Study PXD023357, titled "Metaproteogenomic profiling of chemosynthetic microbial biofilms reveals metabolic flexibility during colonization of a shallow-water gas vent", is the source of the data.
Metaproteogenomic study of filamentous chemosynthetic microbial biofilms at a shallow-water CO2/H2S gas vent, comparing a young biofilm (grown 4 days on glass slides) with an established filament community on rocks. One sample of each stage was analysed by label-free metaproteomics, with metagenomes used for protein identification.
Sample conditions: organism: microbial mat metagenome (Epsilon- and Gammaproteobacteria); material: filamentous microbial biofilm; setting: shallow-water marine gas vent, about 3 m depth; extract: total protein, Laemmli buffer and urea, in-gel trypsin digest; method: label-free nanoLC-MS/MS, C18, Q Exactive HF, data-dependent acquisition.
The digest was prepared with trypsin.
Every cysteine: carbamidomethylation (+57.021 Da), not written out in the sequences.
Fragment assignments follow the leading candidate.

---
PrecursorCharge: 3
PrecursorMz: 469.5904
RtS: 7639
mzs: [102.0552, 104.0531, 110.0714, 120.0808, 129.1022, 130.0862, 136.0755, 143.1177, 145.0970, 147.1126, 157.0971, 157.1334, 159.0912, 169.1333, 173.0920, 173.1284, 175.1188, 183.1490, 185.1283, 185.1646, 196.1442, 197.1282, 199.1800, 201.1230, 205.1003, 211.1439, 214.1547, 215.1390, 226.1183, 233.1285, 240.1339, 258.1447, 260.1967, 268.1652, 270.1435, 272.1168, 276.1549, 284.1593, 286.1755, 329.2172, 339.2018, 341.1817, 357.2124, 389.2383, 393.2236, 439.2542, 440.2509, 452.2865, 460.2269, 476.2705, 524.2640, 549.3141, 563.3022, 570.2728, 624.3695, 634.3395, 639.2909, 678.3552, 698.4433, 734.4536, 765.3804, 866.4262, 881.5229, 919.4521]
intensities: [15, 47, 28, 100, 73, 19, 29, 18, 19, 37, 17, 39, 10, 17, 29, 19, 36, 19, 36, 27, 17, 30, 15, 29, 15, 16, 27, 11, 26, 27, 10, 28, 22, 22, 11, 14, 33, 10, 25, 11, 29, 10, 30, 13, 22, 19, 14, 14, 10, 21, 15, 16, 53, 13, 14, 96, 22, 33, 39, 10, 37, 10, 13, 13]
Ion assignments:
- 147.11: y1 +K
- 276.15: y2 +E
- 389.24: y3 +I
- 476.27: y4 +S
- 563.30: y5 +S
- 634.34: y6 +A
- 765.38: y7 +M
- 866.43: y8 +T
- 185.13: b2 +LA
- 286.18: b3 +T
- 357.21: b4 +A
- 129.10: y1-H2O
- 130.09: y1-NH3
- 258.14: y2-H2O
- 919.45: y9-H2O
- 460.23: y9-H2O++
- 268.17: b3-H2O
- 339.20: b4-H2O
- 452.29: b5-H2O
- 624.37: b7-H2O
- 157.13: a2
- 329.22: a4
- 102.06: imm E
- 104.05: imm M
Candidates, best first:
1. LATALATMASSIEK (0.99)
Elemental formula: C60H107N15O21S